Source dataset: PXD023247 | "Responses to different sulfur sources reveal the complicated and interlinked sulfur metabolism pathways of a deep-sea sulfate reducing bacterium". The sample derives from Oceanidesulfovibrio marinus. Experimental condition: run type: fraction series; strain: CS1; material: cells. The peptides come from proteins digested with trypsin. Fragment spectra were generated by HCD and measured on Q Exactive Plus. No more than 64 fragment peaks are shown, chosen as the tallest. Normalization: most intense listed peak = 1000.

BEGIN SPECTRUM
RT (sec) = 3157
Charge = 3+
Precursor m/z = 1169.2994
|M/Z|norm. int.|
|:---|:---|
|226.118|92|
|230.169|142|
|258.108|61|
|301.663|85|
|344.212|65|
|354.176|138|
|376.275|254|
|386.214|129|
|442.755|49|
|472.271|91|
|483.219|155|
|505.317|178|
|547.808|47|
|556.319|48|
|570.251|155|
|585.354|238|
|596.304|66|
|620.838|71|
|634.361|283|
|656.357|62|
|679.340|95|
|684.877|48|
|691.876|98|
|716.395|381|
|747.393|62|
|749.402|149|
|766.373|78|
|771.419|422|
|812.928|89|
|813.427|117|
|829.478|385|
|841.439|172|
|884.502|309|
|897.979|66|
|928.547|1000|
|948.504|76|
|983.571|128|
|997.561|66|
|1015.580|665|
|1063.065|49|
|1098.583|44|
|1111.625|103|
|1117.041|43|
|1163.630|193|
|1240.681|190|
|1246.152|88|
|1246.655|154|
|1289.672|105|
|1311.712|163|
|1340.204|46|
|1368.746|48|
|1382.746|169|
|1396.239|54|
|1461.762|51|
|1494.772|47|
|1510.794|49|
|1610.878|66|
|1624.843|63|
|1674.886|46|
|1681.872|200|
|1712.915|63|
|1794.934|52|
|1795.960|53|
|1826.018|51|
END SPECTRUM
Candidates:
1) (tmt)-NQLMLVSPQQELTLGNQAAEQVLHEEK(tmt) 99%
Mods: a TMT 6/10/11-plex tag on the N-terminus and a TMT 6/10/11-plex tag on K27
Chemical formula: C146[13C]8H255N39[15N]2O49S
Error: +3.2 ppm
Bond coverage: 24 of 26
Observed mass: 3504.876 Da
Assigned peaks:
- 226.118: internal PQ
- 230.169: tag ion
- 258.108: internal QE
- 344.212: b1+
- 354.176: internal PQQ
- 376.275: y1+
- 386.214: y4++
- 442.755: y5++
- 472.271: b2+
- 483.219: internal PQQE
- 505.317: y2+
- 547.808: y7-NH3++
- 556.319: y7++
- 585.354: b3+
- 596.304: internal PQQEL
- 620.838: y8++
- 634.361: y3+
- 656.357: y9++
- 691.876: y10++
- 716.395: b4+
- 747.393: y11-NH3++
- 771.419: y4+
- 812.928: y12++
- 813.427: y12++ isotope
- 829.478: b5+
- 841.439: y13++
- 884.502: y5+
- 897.979: y14++
- 928.547: b6+
- 948.504: y15++
- 983.571: y6+
- 997.561: b7-H2O+
- 1015.580: b7+
- 1111.625: y7+
- 1240.681: b9+
- 1246.152: y20++
- 1246.655: y20++ isotope
- 1289.672: y21++
- 1311.712: y9+
- 1368.746: b10+
- 1382.746: y10+
- 1510.794: y11+
- 1610.878: b12+
- 1624.843: y12+
- 1681.872: y13+